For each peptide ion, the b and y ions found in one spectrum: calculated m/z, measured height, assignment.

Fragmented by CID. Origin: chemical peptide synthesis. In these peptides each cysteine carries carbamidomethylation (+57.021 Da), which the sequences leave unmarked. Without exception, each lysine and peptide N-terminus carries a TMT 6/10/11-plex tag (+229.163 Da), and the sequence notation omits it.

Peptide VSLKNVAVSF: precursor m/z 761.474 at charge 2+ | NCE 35
329.239 4 b1
416.271 2 b2
500.831 15 b5^2
529.355 3 b3
550.366 28 b6^2
585.884 99 b7^2
635.418 100 b8^2
636.335 5 y6
678.934 47 b9^2
886.613 2 b4
993.593 3 y7
1000.656 2 b5
1099.724 2 b6
1106.677 2 y8
1170.761 2 b7
1193.709 8 y9

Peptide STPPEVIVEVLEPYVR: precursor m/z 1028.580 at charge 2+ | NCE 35
317.202 7 b1
418.250 26 b2
534.303 53 y4
663.346 8 y5
741.398 17 b5
776.430 13 y6
819.959 46 y14^2
840.466 20 b6
875.499 28 y7
953.551 16 b7
1004.541 21 y8
1052.619 9 b8
1103.609 24 y9
1181.661 23 b9
1216.694 26 y10
1280.730 14 b10
1315.762 21 y11
1393.814 13 b11
1444.805 4 y12
1522.857 46 b12
1541.857 21 y13
1638.910 100 y14
1739.958 17 y15
1782.973 1 b14
1882.041 5 b15

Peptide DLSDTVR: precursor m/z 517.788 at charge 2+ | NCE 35
175.119 15 y1
274.187 2 y2
345.197 12 b1
345.693 2 y6^2
375.235 75 y3
458.281 5 b2
490.262 6 y4
545.313 4 b3
577.294 3 y5
660.340 100 b4
690.378 16 y6
761.388 19 b5
860.456 14 b6